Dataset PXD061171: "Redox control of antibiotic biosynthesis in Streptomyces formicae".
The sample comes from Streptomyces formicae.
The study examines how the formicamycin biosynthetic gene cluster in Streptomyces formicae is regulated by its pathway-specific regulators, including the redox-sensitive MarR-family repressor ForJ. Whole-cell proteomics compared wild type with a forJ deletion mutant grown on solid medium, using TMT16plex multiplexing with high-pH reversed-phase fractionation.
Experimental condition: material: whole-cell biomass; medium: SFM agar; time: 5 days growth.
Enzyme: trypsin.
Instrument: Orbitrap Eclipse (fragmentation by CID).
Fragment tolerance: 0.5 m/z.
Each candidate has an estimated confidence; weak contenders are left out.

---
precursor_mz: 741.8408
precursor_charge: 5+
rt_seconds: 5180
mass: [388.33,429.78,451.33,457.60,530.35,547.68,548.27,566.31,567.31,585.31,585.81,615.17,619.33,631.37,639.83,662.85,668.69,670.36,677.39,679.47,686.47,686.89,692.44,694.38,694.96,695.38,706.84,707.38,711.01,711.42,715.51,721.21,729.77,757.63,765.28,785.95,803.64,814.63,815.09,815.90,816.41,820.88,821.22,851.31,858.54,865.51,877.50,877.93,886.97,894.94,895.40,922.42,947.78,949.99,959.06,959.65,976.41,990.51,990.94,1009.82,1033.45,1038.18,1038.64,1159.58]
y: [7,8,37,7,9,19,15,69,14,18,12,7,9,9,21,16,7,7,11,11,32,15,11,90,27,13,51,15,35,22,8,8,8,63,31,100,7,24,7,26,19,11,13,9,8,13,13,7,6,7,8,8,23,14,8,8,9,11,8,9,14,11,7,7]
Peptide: [TMTpro]-VQVINPK[TMTpro]PGVLYSAFADK[TMTpro]EGLDK[TMTpro]
Certainty: near certain
Modifications: a TMTpro tag on the N-terminus, a TMTpro tag on K7, a TMTpro tag on K18 and a TMTpro tag on K23
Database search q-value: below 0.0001
Organism: Streptomyces formicae
Measured neutral mass: 3704.168 Da
Order not shown by the fragments: V1-V3, I4-N5, P6-K7, P8-V10, S13-A14, F15-A16, D17-K18, E19-G20
Fragment matches:
b7^2	694.38
y2	566.31
y7^2	706.84
y1	451.33
b18^3	947.78
y2-18	548.27
y2 M+1	567.31
y13^2	1033.45
y18^3 or b12-18^2	949.99
b11^2	877.50
b10^2	821.22
y5	865.51
b14^2	1038.18
y3	679.47
b3	631.37
b20^3	1009.82
y12^2	976.41
b12^2	959.06
b5	858.54
y11^2	895.40
y16^2	1159.58